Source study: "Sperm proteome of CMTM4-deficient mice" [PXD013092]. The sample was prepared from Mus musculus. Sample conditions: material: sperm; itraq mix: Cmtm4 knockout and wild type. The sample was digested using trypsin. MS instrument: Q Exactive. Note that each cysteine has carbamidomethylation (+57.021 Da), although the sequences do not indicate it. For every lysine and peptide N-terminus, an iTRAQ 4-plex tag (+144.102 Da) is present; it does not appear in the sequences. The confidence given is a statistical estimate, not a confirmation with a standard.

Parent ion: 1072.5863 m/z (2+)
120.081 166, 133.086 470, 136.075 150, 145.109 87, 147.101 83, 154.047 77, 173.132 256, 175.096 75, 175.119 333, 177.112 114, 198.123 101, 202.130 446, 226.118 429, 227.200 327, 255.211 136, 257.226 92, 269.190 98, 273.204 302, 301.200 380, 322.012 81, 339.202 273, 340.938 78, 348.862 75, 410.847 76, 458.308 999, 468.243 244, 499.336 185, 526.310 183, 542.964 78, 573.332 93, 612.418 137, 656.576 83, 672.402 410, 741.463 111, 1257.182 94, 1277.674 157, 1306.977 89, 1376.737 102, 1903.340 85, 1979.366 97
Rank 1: GVPQIEVTFEIDVN[Deamidated]GILR [0.50]; alternatively GVPQIEVTFEIDVN[Deamidated]GIIR [0.50]
The sequence fits with Ile and with Leu.
Precursor neutral mass: 2143.158 Da
Fragment matches (first sequence):
458.308,y4
202.130,b1
226.118,int. PQ
672.402,y6
301.200,b2
175.119,y1
273.204,a2
339.202,int. PQI
468.243,int. PQIE
526.310,b4
120.081,imm. F
1277.674,y11
1376.737,y12
198.123,int. PQ-CO
573.332,y5
145.109,cleaved tag